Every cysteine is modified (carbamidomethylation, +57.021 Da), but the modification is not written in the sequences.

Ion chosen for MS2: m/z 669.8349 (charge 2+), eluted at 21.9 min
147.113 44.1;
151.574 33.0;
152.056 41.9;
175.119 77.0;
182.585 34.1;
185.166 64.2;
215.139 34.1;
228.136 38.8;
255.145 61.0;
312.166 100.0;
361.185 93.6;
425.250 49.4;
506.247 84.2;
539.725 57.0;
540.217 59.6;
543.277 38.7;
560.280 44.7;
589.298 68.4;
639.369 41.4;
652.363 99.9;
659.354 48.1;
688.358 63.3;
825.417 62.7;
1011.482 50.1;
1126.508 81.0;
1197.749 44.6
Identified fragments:
175.119 → y1
361.185 → y3
589.298 → y5
688.358 → y6
825.417 → y7
1011.482 → y9
506.247 → y9(2+)
1126.508 → y10
185.166 → a2
Assignment: VIDGEHVIDGER
Probability correct: 0.99
Alternative assignments: nothing close
Formula: C56H91N17O21
Theoretical neutral mass: 1337.6575 Da
Mass error: -1.7 ppm
Explained intensity: 43%
Backbone bonds with an ion: 7 of 11
Observed mass: 1337.655 Da
Residues the ladder does not order: V1-I2, G4-E5, I8-D9, G10-E11

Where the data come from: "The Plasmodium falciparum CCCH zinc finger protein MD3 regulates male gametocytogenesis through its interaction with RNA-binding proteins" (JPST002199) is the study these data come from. Conditions of this sample: organism: Plasmodium falciparum. Peptides were produced with trypsin as the protease. Spectra were acquired by HCD fragmentation.